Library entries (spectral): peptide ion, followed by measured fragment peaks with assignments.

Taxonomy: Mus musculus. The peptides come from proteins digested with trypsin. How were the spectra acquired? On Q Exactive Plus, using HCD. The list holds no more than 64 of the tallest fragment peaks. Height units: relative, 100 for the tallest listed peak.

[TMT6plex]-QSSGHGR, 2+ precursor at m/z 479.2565
MZ 107.967 ab 79, MZ 110.071 ab 100 assignment Imm-H, MZ 112.087 ab 24 assignment Imm-R-NH3, MZ 113.071 ab 7, MZ 115.086 ab 8, MZ 116.070 ab 6, MZ 118.971 ab 27, MZ 135.117 ab 6, MZ 139.914 ab 6, MZ 149.132 ab 8
MZ 158.092 ab 20 assignment y1-NH3, MZ 164.920 ab 10, MZ 172.108 ab 6, MZ 175.118 ab 70 assignment y1, MZ 177.164 ab 6, MZ 188.159 ab 7, MZ 195.087 ab 7 assignment internal GH, MZ 215.113 ab 6 assignment y2-NH3, MZ 219.210 ab 8, MZ 230.169 ab 65 assignment whole tag
MZ 232.140 ab 18 assignment y2, MZ 232.337 ab 6, MZ 234.097 ab 6, MZ 275.914 ab 6, MZ 305.873 ab 7, MZ 309.166 ab 6, MZ 329.933 ab 7, MZ 330.232 ab 21 assignment a1, MZ 331.150 ab 6, MZ 345.099 ab 6
MZ 349.691 ab 54, MZ 352.172 ab 11 assignment y3-NH3, MZ 358.227 ab 32 assignment b1, MZ 363.688 ab 54 assignment b5^2, MZ 383.850 ab 11, MZ 392.198 ab 9 assignment b6^2, MZ 400.713 ab 21, MZ 401.206 ab 7, MZ 416.823 ab 8, MZ 440.234 ab 9
MZ 440.735 ab 9, MZ 445.259 ab 9 assignment b2, MZ 449.238 ab 26, MZ 461.738 ab 9, MZ 470.250 ab 39 assignment p-H2O^2, MZ 470.745 ab 44 assignment p-NH3^2, MZ 513.253 ab 7 assignment y5, MZ 532.290 ab 22 assignment b3, MZ 561.317 ab 8 assignment a4, MZ 584.240 ab 27
MZ 589.312 ab 71 assignment b4, MZ 600.282 ab 39 assignment y6, MZ 698.376 ab 9, MZ 728.339 ab 21, MZ 783.389 ab 7 assignment b6, MZ 784.382 ab 8, MZ 785.365 ab 8, MZ 799.377 ab 35, MZ 800.376 ab 82, MZ 802.387 ab 42
MZ 803.386 ab 51
Estimated probability: 0.95

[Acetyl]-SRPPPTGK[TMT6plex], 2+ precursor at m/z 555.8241
MZ 107.967 ab 11, MZ 110.071 ab 12, MZ 112.087 ab 18 assignment Imm-R-NH3, MZ 115.087 ab 19, MZ 136.075 ab 20, MZ 140.082 ab 6, MZ 147.055 ab 9, MZ 158.092 ab 5, MZ 175.118 ab 11, MZ 176.159 ab 5
MZ 186.152 ab 3, MZ 188.159 ab 9, MZ 190.097 ab 2, MZ 195.112 ab 8 assignment internal PP, MZ 226.118 ab 5, MZ 227.112 ab 3, MZ 230.169 ab 72 assignment whole tag, MZ 246.155 ab 11, MZ 248.180 ab 5, MZ 251.113 ab 3
MZ 258.155 ab 30 assignment a2, MZ 262.659 ab 3, MZ 268.140 ab 5 assignment b2-H2O, MZ 269.123 ab 2 assignment b2-NH3, MZ 276.658 ab 5, MZ 286.150 ab 100 assignment b2, MZ 311.169 ab 2, MZ 316.201 ab 12 assignment y4^2, MZ 320.173 ab 9, MZ 344.211 ab 4
MZ 346.685 ab 4, MZ 364.727 ab 47 assignment y5^2, MZ 376.275 ab 7 assignment y1, MZ 385.810 ab 4, MZ 393.212 ab 5 assignment internal PPPT, MZ 397.210 ab 4, MZ 413.254 ab 27 assignment y6^2, MZ 415.250 ab 9, MZ 433.295 ab 13 assignment y2, MZ 438.729 ab 3
MZ 447.735 ab 4, MZ 474.796 ab 4, MZ 482.790 ab 8 assignment y7-NH3^2, MZ 502.297 ab 5, MZ 502.809 ab 18, MZ 523.302 ab 3, MZ 527.295 ab 3, MZ 533.812 ab 6, MZ 534.346 ab 8 assignment y3, MZ 539.297 ab 14
MZ 546.820 ab 6 assignment p-H2O^2, MZ 560.277 ab 11 assignment b5-NH3, MZ 583.669 ab 3, MZ 583.715 ab 3, MZ 631.395 ab 45 assignment y4, MZ 659.347 ab 6, MZ 668.375 ab 7, MZ 728.447 ab 49 assignment y5, MZ 753.387 ab 10, MZ 825.500 ab 47 assignment y6
MZ 936.487 ab 5, MZ 952.515 ab 15, MZ 953.519 ab 26, MZ 955.528 ab 21
Estimated probability: 0.99

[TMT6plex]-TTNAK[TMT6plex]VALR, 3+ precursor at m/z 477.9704
MZ 110.071 ab 23, MZ 112.087 ab 10 assignment Imm-R-NH3, MZ 113.071 ab 6, MZ 115.086 ab 10, MZ 116.070 ab 11, MZ 120.080 ab 15, MZ 124.039 ab 11, MZ 134.044 ab 19, MZ 134.096 ab 24, MZ 136.075 ab 6
MZ 141.065 ab 8, MZ 142.049 ab 11, MZ 156.112 ab 7, MZ 157.132 ab 9, MZ 158.091 ab 21 assignment y1-NH3, MZ 159.075 ab 11, MZ 164.929 ab 7, MZ 173.149 ab 6, MZ 175.118 ab 100 assignment y1, MZ 186.152 ab 7
MZ 203.065 ab 7, MZ 219.173 ab 6, MZ 230.169 ab 89 assignment whole tag, MZ 248.179 ab 16, MZ 249.070 ab 17, MZ 271.175 ab 11 assignment y2-NH3, MZ 275.137 ab 34, MZ 331.216 ab 8 assignment b1, MZ 359.238 ab 7 assignment y3, MZ 364.839 ab 11
MZ 376.273 ab 8, MZ 432.264 ab 6 assignment b2, MZ 433.205 ab 6, MZ 441.826 ab 6, MZ 455.943 ab 12, MZ 456.612 ab 50, MZ 458.306 ab 7 assignment y4, MZ 463.294 ab 20, MZ 473.805 ab 13, MZ 487.802 ab 73 assignment b5^2
MZ 500.823 ab 6 assignment y7^2, MZ 523.339 ab 14, MZ 537.337 ab 31 assignment b6^2, MZ 546.305 ab 14 assignment b3, MZ 551.347 ab 17 assignment y8^2, MZ 558.857 ab 9, MZ 572.355 ab 6, MZ 572.855 ab 50 assignment b7^2, MZ 601.872 ab 17, MZ 606.355 ab 7
MZ 606.857 ab 7, MZ 617.340 ab 6 assignment b4, MZ 628.879 ab 6, MZ 629.397 ab 21 assignment b8^2, MZ 630.376 ab 9, MZ 634.368 ab 10, MZ 637.390 ab 35, MZ 637.889 ab 66, MZ 638.390 ab 78, MZ 1115.648 ab 9
MZ 1117.644 ab 8, MZ 1119.642 ab 6, MZ 1121.666 ab 13, MZ 1123.660 ab 7
Estimated probability: 0.99

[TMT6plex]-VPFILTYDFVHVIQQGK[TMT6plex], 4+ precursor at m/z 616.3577
MZ 101.071 ab 8 assignment Imm-Q, MZ 110.071 ab 65 assignment Imm-H, MZ 120.080 ab 22 assignment Imm-F, MZ 133.085 ab 5, MZ 136.075 ab 39 assignment Imm-Y, MZ 159.091 ab 5, MZ 176.159 ab 5, MZ 197.128 ab 6 assignment internal LT-H2O, MZ 209.139 ab 20 assignment internal VH-CO, MZ 213.648 ab 5
MZ 215.138 ab 8 assignment internal LT, MZ 217.132 ab 10 assignment internal PF-CO, MZ 230.169 ab 49 assignment whole tag, MZ 237.122 ab 22 assignment internal TY-CO, MZ 237.134 ab 29 assignment internal VH, MZ 245.127 ab 12 assignment internal PF, MZ 248.180 ab 10, MZ 265.117 ab 6 assignment internal TY, MZ 279.096 ab 7 assignment internal YD, MZ 301.242 ab 28 assignment a1
MZ 311.147 ab 31, MZ 315.176 ab 12, MZ 323.147 ab 7, MZ 324.036 ab 15, MZ 329.159 ab 10, MZ 329.237 ab 97 assignment b1, MZ 332.206 ab 6, MZ 336.203 ab 16 assignment internal VHV, MZ 350.216 ab 6 assignment internal HVI, MZ 371.168 ab 41
MZ 376.274 ab 25 assignment y1, MZ 380.143 ab 16 assignment internal TYD, MZ 384.202 ab 11 assignment internal FVH, MZ 426.164 ab 5 assignment internal YDF, MZ 426.289 ab 10 assignment b2, MZ 433.295 ab 55 assignment y2, MZ 441.784 ab 5, MZ 499.227 ab 15 assignment internal DFVH, MZ 519.813 ab 12 assignment y7^2, MZ 544.324 ab 13 assignment y3-NH3
MZ 545.364 ab 16 assignment a3, MZ 561.353 ab 37 assignment y3, MZ 563.246 ab 72, MZ 573.357 ab 100 assignment b3, MZ 580.827 ab 6, MZ 598.295 ab 10, MZ 658.446 ab 25 assignment a4, MZ 662.290 ab 7, MZ 672.384 ab 17 assignment y4-NH3, MZ 686.440 ab 85 assignment b4
MZ 689.411 ab 31 assignment y4, MZ 700.394 ab 9 assignment y10^2, MZ 761.357 ab 7, MZ 763.335 ab 9, MZ 767.456 ab 5, MZ 781.931 ab 10 assignment y11^2, MZ 799.524 ab 18 assignment b5, MZ 802.494 ab 43 assignment y5, MZ 832.448 ab 6 assignment y12^2, MZ 862.402 ab 7
MZ 882.559 ab 5 assignment b6-H2O, MZ 884.532 ab 7 assignment y6-NH3, MZ 901.562 ab 25 assignment y6, MZ 1038.617 ab 11 assignment y7
Estimated probability: 0.99

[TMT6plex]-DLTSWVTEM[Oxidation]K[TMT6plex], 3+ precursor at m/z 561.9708
MZ 102.055 ab 7 assignment Imm-E, MZ 110.071 ab 14, MZ 120.081 ab 17, MZ 132.080 ab 6, MZ 136.075 ab 15, MZ 140.070 ab 4, MZ 159.091 ab 100 assignment Imm-W, MZ 167.081 ab 5, MZ 173.128 ab 4 assignment internal VT-CO, MZ 173.149 ab 4
MZ 175.118 ab 7, MZ 176.159 ab 5, MZ 183.112 ab 7 assignment internal VT-H2O, MZ 185.092 ab 5, MZ 187.086 ab 13, MZ 188.159 ab 5, MZ 195.076 ab 10, MZ 201.123 ab 7 assignment internal VT, MZ 203.102 ab 19 assignment internal TE-CO, MZ 213.086 ab 7 assignment internal TE-H2O
MZ 230.159 ab 10, MZ 230.169 ab 82 assignment whole tag, MZ 231.097 ab 10 assignment internal TE, MZ 239.138 ab 4, MZ 248.180 ab 23, MZ 273.211 ab 6, MZ 274.118 ab 6 assignment internal SW, MZ 285.675 ab 11, MZ 301.243 ab 5, MZ 343.252 ab 4
MZ 345.196 ab 23 assignment b1, MZ 367.268 ab 4, MZ 376.274 ab 95 assignment y1, MZ 414.291 ab 8, MZ 430.285 ab 9 assignment a2, MZ 458.279 ab 21 assignment b2, MZ 459.311 ab 52 assignment y2-CH4SO, MZ 490.317 ab 5, MZ 509.836 ab 7, MZ 515.302 ab 6
MZ 523.309 ab 26 assignment y2, MZ 531.333 ab 5 assignment a3, MZ 541.317 ab 6 assignment b3-H2O, MZ 559.327 ab 38 assignment b3, MZ 570.341 ab 8, MZ 588.354 ab 23 assignment y3-CH4SO, MZ 591.865 ab 5, MZ 602.332 ab 7, MZ 610.337 ab 5, MZ 618.364 ab 10 assignment a4
MZ 628.348 ab 36 assignment b4-H2O, MZ 646.358 ab 71 assignment b4, MZ 652.351 ab 11 assignment y3, MZ 674.407 ab 6, MZ 689.400 ab 43 assignment y4-CH4SO, MZ 703.378 ab 5, MZ 753.398 ab 14 assignment y4, MZ 774.451 ab 5, MZ 786.430 ab 4, MZ 802.446 ab 6
MZ 804.442 ab 25 assignment a5, MZ 814.426 ab 17 assignment b5-H2O, MZ 832.437 ab 24 assignment b5, MZ 931.506 ab 6 assignment b6
Estimated probability: 0.99